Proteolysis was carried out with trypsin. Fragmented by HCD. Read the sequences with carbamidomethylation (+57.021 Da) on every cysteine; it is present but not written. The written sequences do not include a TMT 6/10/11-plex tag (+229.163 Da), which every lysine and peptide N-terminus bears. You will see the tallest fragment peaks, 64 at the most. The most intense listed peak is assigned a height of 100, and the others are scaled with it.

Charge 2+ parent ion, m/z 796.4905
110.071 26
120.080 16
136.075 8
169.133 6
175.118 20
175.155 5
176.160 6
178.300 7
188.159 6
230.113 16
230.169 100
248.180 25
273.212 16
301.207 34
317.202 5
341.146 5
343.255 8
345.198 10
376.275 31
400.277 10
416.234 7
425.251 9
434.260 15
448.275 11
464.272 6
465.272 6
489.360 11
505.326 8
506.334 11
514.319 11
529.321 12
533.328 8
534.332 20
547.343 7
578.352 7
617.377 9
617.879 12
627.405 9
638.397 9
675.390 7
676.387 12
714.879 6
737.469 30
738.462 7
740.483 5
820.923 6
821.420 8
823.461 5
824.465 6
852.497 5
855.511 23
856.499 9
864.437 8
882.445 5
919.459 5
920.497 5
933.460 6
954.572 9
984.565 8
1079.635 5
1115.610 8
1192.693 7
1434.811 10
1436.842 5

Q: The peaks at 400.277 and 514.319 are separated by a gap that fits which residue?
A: A gap of 114.042 fits asparagine (N), residue mass 114.043.

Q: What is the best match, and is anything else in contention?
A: AVNLLDVPVPVAR
Conf.: high
Lower-ranked matches: none found

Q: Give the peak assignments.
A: 175.118 (y1) | 638.397 (y6) | 737.469 (y7) | 852.497 (y8) | 1192.693 (y11) | 301.207 (b1) | 400.277 (b2) | 514.319 (b3) | 627.405 (b4) | 740.483 (b5) | 855.511 (b6) | 954.572 (b7) | 425.251 (y4-NH3) | 273.212 (a1) | 230.169 (tag ion)